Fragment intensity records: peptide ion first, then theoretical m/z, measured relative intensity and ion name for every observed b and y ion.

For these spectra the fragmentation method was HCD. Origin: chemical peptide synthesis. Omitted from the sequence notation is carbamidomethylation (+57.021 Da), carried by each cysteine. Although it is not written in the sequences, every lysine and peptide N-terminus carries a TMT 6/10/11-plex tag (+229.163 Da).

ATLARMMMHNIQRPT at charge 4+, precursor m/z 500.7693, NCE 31
217.118 4 y2+
301.207 1 b1+
307.685 1 y5++
371.742 3 b5++
373.219 4 y3+
402.255 2 b2+
424.891 12 b9+++
433.236 3 y7++
437.263 3 b6++
462.905 34 b10+++
501.278 100 y4+
502.783 12 b7++
515.339 2 b3+
543.286 1 b12+++
568.303 50 b8++
595.320 2 b13+++
614.362 18 y5+
629.796 1 y10++
636.832 23 b9++
693.854 6 b10++
728.405 14 y6+
865.464 1 y7+

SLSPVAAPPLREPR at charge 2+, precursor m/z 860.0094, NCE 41
175.119 50 y1+
272.172 93 y2+
317.202 100 b1+
401.214 6 y3+
430.286 50 b2+
432.756 3 y7++
468.275 2 y8++
517.318 66 b3+
557.315 3 y4+
601.854 2 y11++
614.371 5 b4+
645.370 3 y12++
659.906 6 b11++
713.440 35 b5+
724.427 2 b12++
767.452 3 y6+
784.477 40 b6+
855.514 28 b7+
864.505 13 y7+
935.542 4 y8+
1006.579 5 y9+
1105.648 2 y10+
1202.700 10 y11+
1289.732 6 y12+
1447.847 3 b12+

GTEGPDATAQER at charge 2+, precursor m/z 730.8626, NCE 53
175.119 100 y1+
287.192 40 b1+
304.162 11 y2+
388.239 33 b2+
432.220 4 y3+
503.257 11 y4+
517.282 57 b3+
574.303 65 b4+
604.305 4 y5+
671.356 3 b5+
675.342 27 y6+
786.383 72 b6+
857.420 9 b7+
887.422 3 y8+
944.443 3 y9+

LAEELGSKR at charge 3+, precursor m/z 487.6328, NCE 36
175.119 34 y1+
266.692 4 y2++
310.208 3 y3++
338.719 6 y4++
343.254 20 b1+
395.261 100 y5++
414.291 18 b2+
459.782 35 y6++
524.303 6 y7++
532.377 1 y2+
543.334 51 b3+
559.822 43 y8++
619.409 1 y3+
643.890 39 b8++
672.377 89 b4+
676.430 6 y4+
785.461 8 b5+
789.514 3 y5+
842.482 6 b6+
918.557 3 y6+
929.514 3 b7+
1047.600 2 y7+
1118.637 6 y8+

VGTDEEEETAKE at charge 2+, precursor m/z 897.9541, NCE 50
148.060 3 y1+
329.239 91 b1+
386.260 59 b2+
487.308 21 b3+
505.318 29 y2+
576.355 17 y3+
602.335 100 b4+
677.403 12 y4+
731.377 27 b5+
806.446 4 y5+
860.420 19 b6+
989.462 11 b7+
1118.505 5 b8+

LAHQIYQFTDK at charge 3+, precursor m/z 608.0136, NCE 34
276.179 5 b3++
340.208 100 b4++
343.254 2 b1+
376.276 19 y1+
396.750 38 b5++
414.291 7 b2+
478.282 13 b6++
491.303 11 y2+
542.311 12 b7++
551.350 22 b3+
592.350 22 y3+
615.845 2 b8++
679.409 9 b4+
739.419 20 y4+
792.493 5 b5+
867.477 7 y5+
955.556 2 b6+
1030.541 8 y6+
1143.625 1 y7+

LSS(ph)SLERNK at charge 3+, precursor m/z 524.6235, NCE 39
323.714 77 y3++
343.254 46 b1+
376.276 70 y1+
388.235 22 y4++
444.777 13 y5++
488.293 58 y6++
490.319 100 y2+

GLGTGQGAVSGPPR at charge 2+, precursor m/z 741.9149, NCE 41
175.119 30 y1+
272.172 12 y2+
287.192 90 b1+
369.224 41 y3+
400.276 43 b2+
426.246 36 y4+
457.297 36 b3+
513.278 29 y5+
558.345 34 b4+
612.346 14 y6+
615.366 26 b5+
683.383 10 y7+
740.405 27 y8+
743.425 38 b6+
800.446 66 b7+
868.464 11 y9+
871.484 100 b8+
925.485 35 y10+
970.552 30 b9+
1026.533 16 y11+
1057.584 22 b10+
1083.554 49 y12+
1114.605 26 b11+
1196.638 18 y13+

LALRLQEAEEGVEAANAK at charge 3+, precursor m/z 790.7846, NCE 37
281.182 3 y3++
342.242 12 b4++
343.254 21 b1+
376.276 75 y1+
398.784 2 b5++
414.291 12 b2+
447.313 55 y2+
462.813 6 b6++
527.335 22 b7++
561.356 70 y3+
562.853 15 b8++
627.374 47 b9++
632.393 70 y4+
683.477 4 b4+
691.896 56 b10++
703.430 65 y5+
720.406 100 b11++
769.941 57 b12++
796.561 3 b5+
832.473 53 y6+
834.462 95 b13++
869.980 40 b14++
905.499 18 b15++
924.619 2 b6+
931.541 6 y7+
962.521 10 b16++
988.562 23 y8+
998.039 6 b17++
1014.550 10 y17++
1053.662 6 b7+
1117.605 9 y9+
1124.699 3 b8+
1246.648 2 y10+
1253.741 7 b9+
1317.685 3 y11+
1382.784 6 b10+
1439.806 6 b11+
1538.874 2 b12+
1667.917 2 b13+

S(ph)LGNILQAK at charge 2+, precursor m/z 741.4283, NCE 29
376.276 72 y1+
397.169 73 b1+
447.313 72 y2+
510.253 12 b2+
567.274 18 b3+
575.371 76 y3+
681.317 33 b4+
688.456 100 y4+
794.401 45 b5+
801.540 36 y5+
907.485 35 b6+
915.582 22 y6+
972.604 46 y7+
1035.544 23 b7+
1085.688 54 y8+
1106.581 16 b8+